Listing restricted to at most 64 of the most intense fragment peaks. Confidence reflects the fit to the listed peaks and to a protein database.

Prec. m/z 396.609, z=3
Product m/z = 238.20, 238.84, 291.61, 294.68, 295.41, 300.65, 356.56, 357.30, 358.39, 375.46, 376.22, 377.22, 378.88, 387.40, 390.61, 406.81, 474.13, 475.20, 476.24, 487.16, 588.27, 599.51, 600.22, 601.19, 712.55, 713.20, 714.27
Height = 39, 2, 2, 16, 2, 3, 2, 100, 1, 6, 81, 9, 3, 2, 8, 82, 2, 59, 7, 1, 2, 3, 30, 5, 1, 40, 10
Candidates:
1) [TMT6plex]-VASLLVK[TMT6plex], likely
Neutral mass: 1186.805 Da
Peak annotations:
376.22 y1+ +K[TMT6plex]
475.20 y2+ +V
238.20 y2++
588.27 y3+ +L
294.68 y3++
487.16 b3+ +[TMT6plex]-VAS
600.22 b4+ +L
300.65 b4++
713.20 b5+ +L
357.30 b5++
406.81 b6++ +V
390.61 p-H2O+++
377.22 y1+ M+1
476.24 y2+ M+1
601.19 b4+ M+1
714.27 b5+ M+1

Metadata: Organism of origin: Mus musculus. The proteins were cleaved with trypsin. Fragmentation technique: CID. Fragment m/z values are accurate only to about 0.5.